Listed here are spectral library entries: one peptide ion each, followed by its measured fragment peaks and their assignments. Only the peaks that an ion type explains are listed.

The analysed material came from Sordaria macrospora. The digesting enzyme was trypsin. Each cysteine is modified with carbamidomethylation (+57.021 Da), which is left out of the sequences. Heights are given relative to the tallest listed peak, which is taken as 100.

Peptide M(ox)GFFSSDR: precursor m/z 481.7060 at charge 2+
> 104.053=6% immonium M
> 120.081=56% immonium F
> 141.066=9% b(2)-CH4SO
> 158.092=4% y(1)-NH3
> 175.119=41% y(1)
> 177.069=17% a(2)
> 205.064=41% b(2)
> 273.119=3% y(2)-NH3
> 288.135=19% b(3)-CH4SO
> 324.137=8% a(3)
> 352.132=42% b(3)
> 377.179=14% y(3)
> 449.706=18% precursor-CH4SO 2+
> 464.210=66% y(4)
> 593.265=3% y(5)-H2O
> 611.278=100% y(5)
> 758.348=19% y(6)
> 815.369=18% y(7)
Conf.: 0.99

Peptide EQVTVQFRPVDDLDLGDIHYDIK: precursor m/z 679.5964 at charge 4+
> 201.123=31% int(VT)
> 228.133=7% int(QV)
> 240.097=83% b(2)-H2O
> 241.079=8% b(2)-NH3
> 242.185=6% y(2)-H2O
> 258.108=29% b(2)
> 260.197=84% y(2)
> 339.166=18% b(3)-H2O
> 375.224=8% y(3)
> 416.156=21% int(HYD)
> 423.194=14% int(GDIH)
> 432.232=6% int(QFR)
> 440.213=22% b(4)-H2O
> 529.238=20% int(DIHY)
> 538.286=27% y(4)
> 655.288=6% int(PVDDLD)
> 675.346=43% y(5)
> 788.428=24% y(6)
> 903.456=13% y(7)
> 960.479=100% y(8)
> 1071.537=10% y(18)-NH3 2+
> 1073.559=54% y(9)
> 1080.031=8% y(18) 2+
> 1188.585=36% y(10)
> 2159.062=16% y(18)
> 2258.129=10% y(19)
Conf.: 0.99